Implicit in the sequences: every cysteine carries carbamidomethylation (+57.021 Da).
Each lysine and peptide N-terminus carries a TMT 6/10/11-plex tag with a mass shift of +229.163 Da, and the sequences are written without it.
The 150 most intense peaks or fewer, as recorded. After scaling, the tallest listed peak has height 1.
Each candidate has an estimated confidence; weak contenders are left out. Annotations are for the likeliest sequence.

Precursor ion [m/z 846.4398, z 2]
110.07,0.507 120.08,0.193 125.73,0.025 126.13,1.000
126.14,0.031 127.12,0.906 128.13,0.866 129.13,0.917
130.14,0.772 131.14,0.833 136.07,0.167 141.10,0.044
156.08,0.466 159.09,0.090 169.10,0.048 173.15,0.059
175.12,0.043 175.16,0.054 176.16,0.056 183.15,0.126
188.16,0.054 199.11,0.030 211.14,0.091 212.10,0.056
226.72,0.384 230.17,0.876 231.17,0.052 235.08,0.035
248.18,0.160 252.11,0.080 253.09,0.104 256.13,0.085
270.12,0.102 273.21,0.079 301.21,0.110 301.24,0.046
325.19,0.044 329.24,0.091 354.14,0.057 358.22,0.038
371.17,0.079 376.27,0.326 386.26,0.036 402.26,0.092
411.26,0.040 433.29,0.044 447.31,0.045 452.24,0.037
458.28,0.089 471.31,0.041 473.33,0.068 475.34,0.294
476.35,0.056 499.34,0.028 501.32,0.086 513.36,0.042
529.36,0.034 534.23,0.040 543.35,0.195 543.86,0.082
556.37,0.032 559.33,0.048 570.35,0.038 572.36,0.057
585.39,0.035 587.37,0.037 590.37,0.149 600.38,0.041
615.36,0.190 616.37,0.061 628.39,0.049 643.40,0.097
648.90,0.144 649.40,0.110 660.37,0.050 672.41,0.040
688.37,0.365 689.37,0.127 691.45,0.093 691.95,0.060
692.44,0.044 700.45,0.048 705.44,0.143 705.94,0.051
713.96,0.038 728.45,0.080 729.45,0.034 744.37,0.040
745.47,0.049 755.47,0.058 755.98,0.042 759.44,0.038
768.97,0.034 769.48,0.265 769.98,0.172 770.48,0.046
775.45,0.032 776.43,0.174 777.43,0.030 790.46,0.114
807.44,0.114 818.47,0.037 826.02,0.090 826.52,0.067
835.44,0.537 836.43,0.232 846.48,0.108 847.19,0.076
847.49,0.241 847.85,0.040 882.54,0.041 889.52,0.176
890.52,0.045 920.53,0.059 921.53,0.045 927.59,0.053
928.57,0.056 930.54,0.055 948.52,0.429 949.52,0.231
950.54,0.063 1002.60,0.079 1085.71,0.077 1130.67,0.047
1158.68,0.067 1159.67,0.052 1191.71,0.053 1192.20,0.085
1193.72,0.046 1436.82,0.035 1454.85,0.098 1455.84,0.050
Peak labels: 156.08 y(1) | 270.12 y(2) | 371.17 y(3) | 534.23 y(4) | 744.37 y(6) | 329.24 b(1) | 458.28 b(2) | 559.33 b(3) | 688.37 b(4) | 835.44 b(5) | 948.52 b(6) | 252.11 y(2)-H2O | 253.09 y(2)-NH3 | 354.14 y(3)-NH3 | 301.24 a(1) | 660.37 a(4) | 807.44 a(5) | 920.53 a(6) | 110.07 immonium H | 120.08 immonium F | 136.07 immonium Y | 230.17 cleaved tag | 126.13 reporter | 127.12 reporter | 128.13 reporter | 129.13 reporter | 130.14 reporter | 131.14 reporter | 231.17 cleaved tag isotope | 689.37 b(4) isotope | 836.43 b(5) isotope | 921.53 a(6) isotope | 949.52 b(6) isotope | 950.54 b(6) 2nd isotope
Leading candidate: VETEFLPLYTNH (confidence 99%)
Molecular formula: C76[13C]4H119N16[15N]O23
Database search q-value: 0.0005
Source protein: Probable voltage-gated potassium channel subunit beta (KAB1, O23016)
Position in protein: 189-200
Organism: Arabidopsis thaliana
Cleavage: one end was not made by the enzyme

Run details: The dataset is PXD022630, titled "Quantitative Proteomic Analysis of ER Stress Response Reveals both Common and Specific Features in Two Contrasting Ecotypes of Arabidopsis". Species of origin: Arabidopsis thaliana. Digested with trypsin. Peptides were fragmented with HCD and the spectra were recorded on Q Exactive.